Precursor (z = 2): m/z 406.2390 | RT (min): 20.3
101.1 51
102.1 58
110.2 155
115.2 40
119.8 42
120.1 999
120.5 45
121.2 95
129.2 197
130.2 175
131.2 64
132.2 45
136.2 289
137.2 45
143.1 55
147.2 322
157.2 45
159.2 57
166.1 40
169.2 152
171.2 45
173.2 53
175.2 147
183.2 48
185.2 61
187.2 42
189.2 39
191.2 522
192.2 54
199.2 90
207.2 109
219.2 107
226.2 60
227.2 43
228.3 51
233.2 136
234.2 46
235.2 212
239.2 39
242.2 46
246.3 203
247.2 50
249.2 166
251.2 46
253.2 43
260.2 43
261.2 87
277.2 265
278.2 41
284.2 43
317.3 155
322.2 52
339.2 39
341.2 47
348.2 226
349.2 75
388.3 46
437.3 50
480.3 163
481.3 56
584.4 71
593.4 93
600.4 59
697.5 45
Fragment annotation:
y1 +K	147.2
y2 +V	246.3
y3 +A	317.3
y4 +Y	480.3
y5 +I	593.4
b2 +AF	219.2
y1-H2O	129.2
y2-H2O	228.3
a2	191.2
Imm-F	120.1
Imm-Y	136.2
y4 13C	481.3
Putative peptide: AFIYAVK (0.99)
Modified residues: none | Calculated monoisotopic mass: 810.4640 Da | Precursor error: -0.7 ppm | Explained intensity: 45% | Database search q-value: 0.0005 | Protein: Transmembrane 9 superfamily member (LOC551549, A0A7M7H044) | Residues: 114-120 | Precursor neutral mass: 810.463 Da

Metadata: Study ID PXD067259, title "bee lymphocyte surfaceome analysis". Organism of origin: Apis mellifera. Conditions of this sample: material: hemocytes; extract: cell-surface tryptic shaving peptides. Cleavage enzyme: trypsin. Spectra from Orbitrap Exploris 240, fragmentation method HCD. Fragment m/z values are accurate only to about 0.5.